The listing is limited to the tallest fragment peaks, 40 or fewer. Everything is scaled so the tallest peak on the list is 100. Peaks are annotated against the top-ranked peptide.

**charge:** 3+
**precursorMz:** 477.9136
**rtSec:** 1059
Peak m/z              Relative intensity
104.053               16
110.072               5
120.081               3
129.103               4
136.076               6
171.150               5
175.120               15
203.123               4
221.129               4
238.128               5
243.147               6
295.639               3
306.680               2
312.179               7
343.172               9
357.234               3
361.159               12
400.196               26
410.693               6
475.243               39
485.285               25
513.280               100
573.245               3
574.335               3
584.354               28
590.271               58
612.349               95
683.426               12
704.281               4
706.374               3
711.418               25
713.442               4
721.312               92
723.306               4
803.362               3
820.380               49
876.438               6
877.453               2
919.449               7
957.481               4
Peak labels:
175.120  y1
312.179  y2
475.243  y3
238.128  y3++
590.271  y4
295.639  y4++
721.312  y5
361.159  y5++
820.380  y6
410.693  y6++
919.449  y7
343.172  b3
400.196  b4
513.280  b5
612.349  b6
306.680  b6++
711.418  b7
957.481  b9
573.245  y4-NH3
704.281  y5-NH3
803.362  y6-NH3
485.285  a5
584.354  a6
683.426  a7
104.053  imm(M)
110.072  imm(H)
136.076  imm(Y)
Rank 1: RADGIVVMDYHR
Assignment confidence: 0.99
Other candidates: none found
Calculated mass: 1430.7089 Da | Explained intensity: 93% | Source protein: Reductase, iron-sulfur binding subunit, putative (DVU_1287, Q72CJ6) | Position in protein: 144-155 | Taxon: Nitratidesulfovibrio vulgaris | Observed mass: 1430.719 Da

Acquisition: Organisms in this study: Nitratidesulfovibrio vulgaris str. Hildenborough and Methanococcus maripaludis S2. Conditions of this sample: material: whole cells; medium: CCMA medium, anaerobic, 37 °C; time: stationary phase. Proteins were digested with trypsin. Mass spectrometer: Orbitrap Exploris 480. Fragmentation method: HCD.